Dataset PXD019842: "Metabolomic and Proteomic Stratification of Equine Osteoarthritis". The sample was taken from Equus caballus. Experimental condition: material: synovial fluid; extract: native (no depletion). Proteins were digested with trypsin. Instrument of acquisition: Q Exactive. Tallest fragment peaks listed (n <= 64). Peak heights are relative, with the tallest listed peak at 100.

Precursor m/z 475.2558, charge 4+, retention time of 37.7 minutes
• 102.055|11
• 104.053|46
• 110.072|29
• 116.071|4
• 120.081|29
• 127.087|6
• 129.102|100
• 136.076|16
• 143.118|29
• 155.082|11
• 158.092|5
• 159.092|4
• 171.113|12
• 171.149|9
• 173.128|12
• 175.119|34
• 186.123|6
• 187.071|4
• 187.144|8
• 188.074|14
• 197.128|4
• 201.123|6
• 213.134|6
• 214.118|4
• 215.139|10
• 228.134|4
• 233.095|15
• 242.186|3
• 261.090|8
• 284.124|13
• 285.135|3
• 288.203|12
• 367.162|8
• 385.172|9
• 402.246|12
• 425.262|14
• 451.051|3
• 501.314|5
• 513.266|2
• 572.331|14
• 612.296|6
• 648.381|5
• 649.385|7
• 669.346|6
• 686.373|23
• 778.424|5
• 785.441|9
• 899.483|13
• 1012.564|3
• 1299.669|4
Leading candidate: MELKPGETLNVNFHLR (firm)
Error: +3.2 ppm | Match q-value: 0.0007 | From protein: Complement C3 (C3, A0A9L0SDT3) | Position in protein: 461-476 | Taxon: Equus caballus | Order taken from the database: M1-E2, L3-P5, G6-T8
Peaks accounted for:
imm E 102.06
imm M 104.05
imm H 110.07
imm F 120.08
internal-PG-CO 127.09
internal-PG 155.08
y1-NH3 158.09
y1 175.12
internal-NV-CO 186.12
internal-GE 187.07
internal-TL-CO 187.14
internal-TL-H2O 197.13
y3^2 213.13
internal-NV 214.12
internal-TL 215.14
internal-LN 228.13
a2 233.10
internal-LK 242.19
b2 261.09
internal-PGE 284.12
internal-FH 285.14
y2 288.20
internal-PGET 385.17
y3 425.26
y4 572.33
internal-PGETLN 612.30
y5-NH3 669.35
y5 686.37
y6 785.44
y7 899.48
y8 1012.56
y11 1299.67